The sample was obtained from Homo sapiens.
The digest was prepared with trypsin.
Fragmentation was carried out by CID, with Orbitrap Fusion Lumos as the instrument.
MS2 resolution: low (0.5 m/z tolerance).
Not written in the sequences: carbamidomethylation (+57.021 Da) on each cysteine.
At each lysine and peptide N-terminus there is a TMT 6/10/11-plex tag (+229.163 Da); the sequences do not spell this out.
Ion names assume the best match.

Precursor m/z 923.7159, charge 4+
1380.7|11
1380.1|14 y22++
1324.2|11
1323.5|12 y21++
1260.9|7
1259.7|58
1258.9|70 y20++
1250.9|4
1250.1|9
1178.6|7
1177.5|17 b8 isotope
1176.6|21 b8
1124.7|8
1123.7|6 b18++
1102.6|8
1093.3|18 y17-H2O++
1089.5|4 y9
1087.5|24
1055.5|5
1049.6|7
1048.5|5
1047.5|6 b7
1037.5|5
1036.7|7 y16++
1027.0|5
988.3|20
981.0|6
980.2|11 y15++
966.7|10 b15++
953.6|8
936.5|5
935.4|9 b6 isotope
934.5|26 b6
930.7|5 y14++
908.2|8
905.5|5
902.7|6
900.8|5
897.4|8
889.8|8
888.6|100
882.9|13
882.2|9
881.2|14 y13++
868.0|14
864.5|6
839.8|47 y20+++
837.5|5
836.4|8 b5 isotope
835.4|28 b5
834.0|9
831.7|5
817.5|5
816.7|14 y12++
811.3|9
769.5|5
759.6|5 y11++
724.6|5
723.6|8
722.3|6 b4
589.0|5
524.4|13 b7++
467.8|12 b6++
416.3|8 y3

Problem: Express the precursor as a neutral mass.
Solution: 3690.834 Da, i.e. (m/z − 1.00728) × 4.

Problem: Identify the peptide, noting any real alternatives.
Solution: GCDCLVLEPSEMIVVENAKDNEDSILQR, probability 99%

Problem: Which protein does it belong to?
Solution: Rap guanine nucleotide exchange factor 6 (RAPGEF6, Q8TEU7), residues 104 to 131.

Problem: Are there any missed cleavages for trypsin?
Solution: The chain stayed uncut after K19, which makes 1.